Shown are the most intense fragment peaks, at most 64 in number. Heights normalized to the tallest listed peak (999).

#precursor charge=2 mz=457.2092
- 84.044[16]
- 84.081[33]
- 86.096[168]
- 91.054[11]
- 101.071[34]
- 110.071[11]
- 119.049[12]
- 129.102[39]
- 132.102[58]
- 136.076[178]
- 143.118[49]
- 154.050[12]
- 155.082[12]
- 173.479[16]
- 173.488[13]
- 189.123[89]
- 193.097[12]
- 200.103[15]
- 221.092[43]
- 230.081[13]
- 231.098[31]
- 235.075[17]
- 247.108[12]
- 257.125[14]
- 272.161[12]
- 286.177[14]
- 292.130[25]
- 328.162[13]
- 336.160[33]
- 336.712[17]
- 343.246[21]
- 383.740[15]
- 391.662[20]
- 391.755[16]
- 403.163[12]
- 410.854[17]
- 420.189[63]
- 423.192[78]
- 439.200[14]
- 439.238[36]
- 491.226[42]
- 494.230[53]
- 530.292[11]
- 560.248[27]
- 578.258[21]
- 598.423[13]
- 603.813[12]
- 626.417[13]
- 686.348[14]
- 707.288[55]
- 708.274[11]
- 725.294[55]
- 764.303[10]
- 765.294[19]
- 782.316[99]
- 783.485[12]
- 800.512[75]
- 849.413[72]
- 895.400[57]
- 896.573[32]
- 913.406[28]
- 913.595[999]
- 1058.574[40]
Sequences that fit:
#1 YGAQASM(+15.99)GL 0.99
Modified residues: oxidation on M7 | Molecular formula: C38H60N10O14S | Cleavages seen: 7 of 8 | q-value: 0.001 | From protein: RNA-binding protein 14 (RBM14, Q96PK6) | Measured neutral mass: 912.404 Da | Stretches of unproven order: Y1-G2
Assignments: 84.044 -> imm Q-NH3, 86.096 -> imm L/I, 101.071 -> imm Q, 132.102 -> y1, 136.076 -> imm Y, 189.123 -> y2, 193.097 -> a2, 221.092 -> b2, 257.125 -> int. GAQ, 272.161 -> y3-CH4SO, 292.130 -> b3, 328.162 -> int. GAQA, 336.160 -> y3, 403.163 -> b4-NH3, 420.189 -> b4, 423.192 -> y4, 491.226 -> b5, 494.230 -> y5, 560.248 -> b6-H2O, 578.258 -> b6, 686.348 -> y8-CH4SO, 707.288 -> b7-H2O, 708.274 -> b7-NH3, 725.294 -> b7, 764.303 -> b8-H2O, 765.294 -> b8-NH3, 782.316 -> b8, 913.406 -> p

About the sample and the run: The biological source of the sample is Homo sapiens. The sample: run type: fraction series; strain: SK-N-MC expressing HLA-A*02:01; material: cells; health: Ewing sarcoma; treatment: untreated; extract: HLA class I peptides (bb7.2 immunoprecipitation); fraction: 7. Protease treatment was omitted before the peptides were measured. The instrument used was Orbitrap Fusion.